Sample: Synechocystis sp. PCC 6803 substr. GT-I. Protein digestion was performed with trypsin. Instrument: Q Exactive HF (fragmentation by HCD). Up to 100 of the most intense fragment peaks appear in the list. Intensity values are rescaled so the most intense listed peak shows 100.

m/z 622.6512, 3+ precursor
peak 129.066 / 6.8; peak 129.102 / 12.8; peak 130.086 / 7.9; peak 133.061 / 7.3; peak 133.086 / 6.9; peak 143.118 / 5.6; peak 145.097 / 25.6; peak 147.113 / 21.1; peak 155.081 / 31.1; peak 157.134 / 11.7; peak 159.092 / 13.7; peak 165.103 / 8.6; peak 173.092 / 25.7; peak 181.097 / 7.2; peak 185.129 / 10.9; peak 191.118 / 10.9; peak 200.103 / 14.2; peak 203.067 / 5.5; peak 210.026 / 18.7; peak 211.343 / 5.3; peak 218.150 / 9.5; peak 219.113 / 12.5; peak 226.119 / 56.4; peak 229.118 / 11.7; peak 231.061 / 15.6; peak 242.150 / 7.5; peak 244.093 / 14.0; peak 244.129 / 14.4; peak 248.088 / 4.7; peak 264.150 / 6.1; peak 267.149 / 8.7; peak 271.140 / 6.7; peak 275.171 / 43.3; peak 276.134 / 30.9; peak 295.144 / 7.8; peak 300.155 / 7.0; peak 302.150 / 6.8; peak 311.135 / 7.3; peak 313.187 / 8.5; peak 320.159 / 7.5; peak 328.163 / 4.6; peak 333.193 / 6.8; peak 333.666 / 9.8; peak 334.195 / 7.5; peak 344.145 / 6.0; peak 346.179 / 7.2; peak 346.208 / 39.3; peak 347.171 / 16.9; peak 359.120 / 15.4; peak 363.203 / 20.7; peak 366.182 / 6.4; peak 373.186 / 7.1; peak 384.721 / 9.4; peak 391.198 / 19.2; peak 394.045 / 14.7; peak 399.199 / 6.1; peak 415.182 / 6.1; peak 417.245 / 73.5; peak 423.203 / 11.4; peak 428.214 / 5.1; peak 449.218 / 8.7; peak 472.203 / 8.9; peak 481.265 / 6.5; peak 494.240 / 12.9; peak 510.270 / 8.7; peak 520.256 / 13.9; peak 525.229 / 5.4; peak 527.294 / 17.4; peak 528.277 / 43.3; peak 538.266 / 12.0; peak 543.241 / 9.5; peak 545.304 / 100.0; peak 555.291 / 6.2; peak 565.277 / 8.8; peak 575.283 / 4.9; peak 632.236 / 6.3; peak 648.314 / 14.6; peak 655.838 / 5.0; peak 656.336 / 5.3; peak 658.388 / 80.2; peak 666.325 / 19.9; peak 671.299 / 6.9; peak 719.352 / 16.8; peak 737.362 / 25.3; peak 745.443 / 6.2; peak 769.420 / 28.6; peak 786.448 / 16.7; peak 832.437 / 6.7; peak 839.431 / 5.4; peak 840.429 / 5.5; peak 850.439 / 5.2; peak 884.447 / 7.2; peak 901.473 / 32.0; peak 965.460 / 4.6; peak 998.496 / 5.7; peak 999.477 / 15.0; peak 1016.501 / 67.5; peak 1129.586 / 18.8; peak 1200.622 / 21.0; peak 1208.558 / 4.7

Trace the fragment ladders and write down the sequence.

Precursor neutral mass is 1864.932 Da (m/z 622.6512, charge state 3+).

y ions: C-terminus first, starting mass water plus a proton (19.018):
y1 147.113: +128.095 = K
y2 218.150: +71.037 = A
y3 275.171: +57.021 = G
y4 346.208: +71.037 = A
y5 417.245: +71.037 = A
y6 545.304: +128.059 = Q
y7 658.388: +113.084 = L/I
y8 786.448: +128.060 = Q
y9 901.473: +115.025 = D
y10 1016.501: +115.028 = D
y11 1129.586: +113.085 = L/I
y12 1200.622: +71.036 = A
Delta mass, final y ion to intact peptide (MH+): 665.32 = a gap, left open

With a proton (1.007) as the starting point, the b ladder from the N-terminus reads:
b2 173.092: +172.085 = possibly A + T
b3 244.129: +71.037 = A
b4 391.198: +147.069 = F
b5 538.266: +147.068 = F
b6 666.325: +128.059 = Q
b7 737.362: +71.037 = A
b8 850.439: +113.077 = L/I
b ion 1208.558: +358.119 = a gap, left open

That gives {172.085}AFFQALDDQLQAAGAK; these steps do not settle the rest. Read L as L or I.

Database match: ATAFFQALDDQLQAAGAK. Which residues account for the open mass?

172.085 Da is AT, whose residues add up to 172.085.
Calculated mass 1864.932 Da; observed 1864.932 Da.

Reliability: 99%
Ion assignments: {"129.066": "internal-AG", "129.102": "y1-H2O", "130.086": "y1-NH3", "145.097": "a2", "147.113": "y1", "155.081": "b2-H2O", "157.134": "internal-AL-CO", "173.092": "b2", "185.129": "internal-AL", "191.118": "internal-AF-CO", "200.103": "internal-QA", "203.067": "internal-DD-CO", "218.150": "y2", "219.113": "internal-AF", "226.119": "b3-H2O", "229.118": "internal-LD", "231.061": "internal-DD", "242.150": "internal-QL", "244.093": "internal-DQ", "244.129": "b3", "267.149": "internal-FF-CO", "271.140": "internal-QAA", "275.171": "y3", "276.134": "internal-FQ", "295.144": "internal-FF", "300.155": "internal-ALD", "302.150": "internal-TAF-H2O", "313.187": "internal-QAL", "320.159": "internal-TAF", "328.163": "internal-QAAG", "344.145": "internal-LDD", "346.208": "y4", "347.171": "internal-FQA", "359.120": "internal-DDQ", "363.203": "a4", "366.182": "internal-AFF", "373.186": "b4-H2O", "391.198": "b4", "415.182": "internal-ALDD", "417.245": "y5", "423.203": "internal-FFQ", "428.214": "internal-QALD", "472.203": "internal-LDDQ", "494.240": "internal-AFFQ", "510.270": "a5", "520.256": "b5-H2O", "528.277": "y6-NH3", "538.266": "b5", "545.304": "y6", "648.314": "b6-H2O", "655.838": "y13-H2O^2+", "656.336": "y13-NH3^2+", "658.388": "y7", "666.325": "b6", "719.352": "b7-H2O", "737.362": "b7", "769.420": "y8-NH3", "786.448": "y8", "832.437": "b8-H2O", "850.439": "b8", "884.447": "y9-NH3", "901.473": "y9", "998.496": "y10-H2O", "999.477": "y10-NH3", "1016.501": "y10", "1129.586": "y11", "1200.622": "y12", "1208.558": "b11"}